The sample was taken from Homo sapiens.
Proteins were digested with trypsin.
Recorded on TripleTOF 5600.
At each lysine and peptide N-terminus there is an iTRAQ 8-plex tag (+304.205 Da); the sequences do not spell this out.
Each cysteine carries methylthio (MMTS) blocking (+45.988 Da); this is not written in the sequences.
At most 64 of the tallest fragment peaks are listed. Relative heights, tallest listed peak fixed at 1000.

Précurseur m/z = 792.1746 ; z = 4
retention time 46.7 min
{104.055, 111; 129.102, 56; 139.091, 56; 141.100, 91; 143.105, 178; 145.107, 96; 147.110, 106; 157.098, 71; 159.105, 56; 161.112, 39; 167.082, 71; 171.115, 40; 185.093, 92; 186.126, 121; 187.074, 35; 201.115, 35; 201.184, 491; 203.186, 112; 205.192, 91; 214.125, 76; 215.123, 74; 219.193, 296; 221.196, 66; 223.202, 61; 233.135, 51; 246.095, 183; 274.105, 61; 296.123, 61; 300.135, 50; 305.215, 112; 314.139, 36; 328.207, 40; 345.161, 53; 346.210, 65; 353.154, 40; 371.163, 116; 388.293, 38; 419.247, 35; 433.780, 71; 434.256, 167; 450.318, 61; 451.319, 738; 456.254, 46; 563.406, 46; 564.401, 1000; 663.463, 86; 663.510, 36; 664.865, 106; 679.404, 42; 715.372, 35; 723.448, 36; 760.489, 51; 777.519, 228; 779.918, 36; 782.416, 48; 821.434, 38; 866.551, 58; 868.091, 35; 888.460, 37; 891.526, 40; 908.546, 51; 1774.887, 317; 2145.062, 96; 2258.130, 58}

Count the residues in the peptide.
A total of 20 residues.

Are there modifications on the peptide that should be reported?
None to report.

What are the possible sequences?
EKPSYDTETDPSEGLMNVLK
Reliability: very strong

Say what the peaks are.
y1 451.319, y2 564.401, y3 663.463, y4 777.519, y5 908.546, b1 434.256, b2 866.551, b2^2 433.780, b6^2 664.865, b8^2 779.918, b10 1774.887, b14 2145.062, b15 2258.130, y4-NH3 760.489, y5-NH3 891.526, b9-H2O^2 821.434, internal PS-CO 157.098, internal PS-H2O 167.082, internal PS 185.093, internal SEG 274.105, internal MNV 345.161, imm M 104.055